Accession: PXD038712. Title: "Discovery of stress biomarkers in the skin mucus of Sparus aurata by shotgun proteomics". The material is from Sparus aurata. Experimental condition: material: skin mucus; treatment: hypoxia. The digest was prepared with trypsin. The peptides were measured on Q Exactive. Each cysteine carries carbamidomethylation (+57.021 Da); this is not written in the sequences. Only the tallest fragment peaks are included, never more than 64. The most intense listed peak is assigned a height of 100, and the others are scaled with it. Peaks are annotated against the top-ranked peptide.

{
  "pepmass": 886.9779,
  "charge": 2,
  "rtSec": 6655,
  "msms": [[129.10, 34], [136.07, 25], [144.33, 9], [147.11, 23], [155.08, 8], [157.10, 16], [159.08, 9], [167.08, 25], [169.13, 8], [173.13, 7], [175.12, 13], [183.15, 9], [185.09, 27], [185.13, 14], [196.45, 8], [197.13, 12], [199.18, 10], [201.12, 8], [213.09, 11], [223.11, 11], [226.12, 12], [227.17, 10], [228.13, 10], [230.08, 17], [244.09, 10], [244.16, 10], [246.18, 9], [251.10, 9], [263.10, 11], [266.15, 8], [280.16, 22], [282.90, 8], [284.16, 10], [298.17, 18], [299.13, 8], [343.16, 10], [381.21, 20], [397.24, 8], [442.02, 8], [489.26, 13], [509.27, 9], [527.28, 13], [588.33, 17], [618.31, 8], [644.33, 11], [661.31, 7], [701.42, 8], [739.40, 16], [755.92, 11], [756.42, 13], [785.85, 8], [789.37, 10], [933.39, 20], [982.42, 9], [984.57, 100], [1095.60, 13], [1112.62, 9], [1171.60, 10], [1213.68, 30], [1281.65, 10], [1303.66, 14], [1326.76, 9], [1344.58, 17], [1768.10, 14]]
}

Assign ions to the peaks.
* 984.57 = y9
* 129.10 = y1-18
* 1213.68 = y11
* 147.11 = y1
* 280.16 = internal PSL-18
* 298.17 = internal PSL
* 588.33 = y5
* 1095.60 = y10-17
* 489.26 = y4
* 756.42 = y14^2 13C
* 527.28 = internal PSLTQ
* 755.92 = y14^2
* 263.10 = b2
* 284.16 = internal PSV
* 343.16 = internal VQD
* 789.37 = b7
* 1326.76 = y12
* 1112.62 = y10
* 246.18 = y2
* 701.42 = y6
* 397.24 = internal PSVI
* 266.15 = internal PSV-18
* 661.31 = b6

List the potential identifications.
1. FDPSLTQPSVIVQDVK (prob. 99%)

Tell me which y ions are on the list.
y1, y2, y4, y5, y6, y9, y10, y11, y12 and y14.